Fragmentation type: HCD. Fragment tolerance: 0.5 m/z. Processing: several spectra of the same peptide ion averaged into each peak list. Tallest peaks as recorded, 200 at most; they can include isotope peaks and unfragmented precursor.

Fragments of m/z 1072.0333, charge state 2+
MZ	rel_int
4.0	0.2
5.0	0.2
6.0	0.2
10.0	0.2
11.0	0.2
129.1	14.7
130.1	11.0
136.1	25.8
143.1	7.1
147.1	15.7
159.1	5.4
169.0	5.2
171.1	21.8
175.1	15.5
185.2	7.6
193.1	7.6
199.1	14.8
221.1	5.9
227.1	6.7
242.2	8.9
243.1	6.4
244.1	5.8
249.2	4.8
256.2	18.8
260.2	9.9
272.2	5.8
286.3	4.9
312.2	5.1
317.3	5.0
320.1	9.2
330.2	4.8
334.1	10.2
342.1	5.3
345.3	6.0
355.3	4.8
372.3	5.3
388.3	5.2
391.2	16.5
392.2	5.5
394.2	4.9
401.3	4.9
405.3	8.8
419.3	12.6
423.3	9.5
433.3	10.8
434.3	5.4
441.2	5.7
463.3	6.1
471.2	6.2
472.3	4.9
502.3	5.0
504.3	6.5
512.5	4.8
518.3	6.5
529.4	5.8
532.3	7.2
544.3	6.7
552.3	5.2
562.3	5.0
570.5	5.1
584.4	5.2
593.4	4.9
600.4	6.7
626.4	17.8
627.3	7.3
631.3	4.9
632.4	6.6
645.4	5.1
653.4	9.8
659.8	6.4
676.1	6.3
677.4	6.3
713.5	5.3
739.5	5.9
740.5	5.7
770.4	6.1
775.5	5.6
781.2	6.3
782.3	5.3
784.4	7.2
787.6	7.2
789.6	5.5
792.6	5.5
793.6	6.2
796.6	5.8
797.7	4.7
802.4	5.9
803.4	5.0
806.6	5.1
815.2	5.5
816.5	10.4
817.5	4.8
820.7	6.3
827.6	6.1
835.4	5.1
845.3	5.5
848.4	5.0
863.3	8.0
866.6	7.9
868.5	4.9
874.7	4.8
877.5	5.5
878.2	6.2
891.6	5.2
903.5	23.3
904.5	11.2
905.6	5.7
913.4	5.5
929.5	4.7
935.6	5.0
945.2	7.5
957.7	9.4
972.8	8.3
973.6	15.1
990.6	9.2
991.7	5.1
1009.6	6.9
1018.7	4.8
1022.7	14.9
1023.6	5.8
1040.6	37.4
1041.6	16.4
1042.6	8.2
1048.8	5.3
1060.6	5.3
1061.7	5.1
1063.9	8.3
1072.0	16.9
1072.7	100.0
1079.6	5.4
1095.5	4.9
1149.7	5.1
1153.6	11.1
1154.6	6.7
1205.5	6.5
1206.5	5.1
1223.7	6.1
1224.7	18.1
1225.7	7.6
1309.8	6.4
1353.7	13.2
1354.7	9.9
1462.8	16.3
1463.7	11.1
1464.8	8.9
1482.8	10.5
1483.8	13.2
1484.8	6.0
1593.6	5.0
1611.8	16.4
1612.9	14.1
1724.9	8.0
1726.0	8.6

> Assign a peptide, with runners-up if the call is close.
VVGYLEEEAIHSYTEYLK, almost certain

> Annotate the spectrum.
y1-H2O+ (129.1) | imm(Y) (136.1) | y1+ (147.1) | a2+ (171.1) | b2+ (199.1) | y2-H2O+ (242.2) | b3+ (256.2) | y2+ (260.2) | a4+ (391.2) | b4-H2O+ (401.3) | y3-H2O+ (405.3) | b4+ (419.3) | y3+ (423.3) | a5+ (504.3) | b5+ (532.3) | y4+ (552.3) | y5+ (653.4) | y11++ (677.4) | y13++ (806.6) | y6+ (816.5) | y6+ iso1 (817.5) | y7+ (903.5) | y7+ iso1 (904.5) | y17++ (1022.7) | y8+ (1040.6) | y8+ iso1 (1041.6) | y9+ (1153.6) | y9+ iso1 (1154.6) | y10+ (1224.7) | y10+ iso1 (1225.7) | b12-H2O+ (1309.8) | y11+ (1353.7) | y11+ iso1 (1354.7) | y12+ (1482.8) | y13+ (1611.8) | y13+ iso1 (1612.9) | y14+ (1724.9) | y14+ iso1 (1726.0)

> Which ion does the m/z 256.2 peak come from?
The peak at m/z 256.2 is the ion b3+, which here means the first 3 residues (VVG), charge 1+.

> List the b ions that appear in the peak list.
b2, b3, b4 and b5.

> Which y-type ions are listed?
y1, y2, y3, y4, y5, y6, y7, y8, y9, y10, y11, y12, y13, y14 and y17.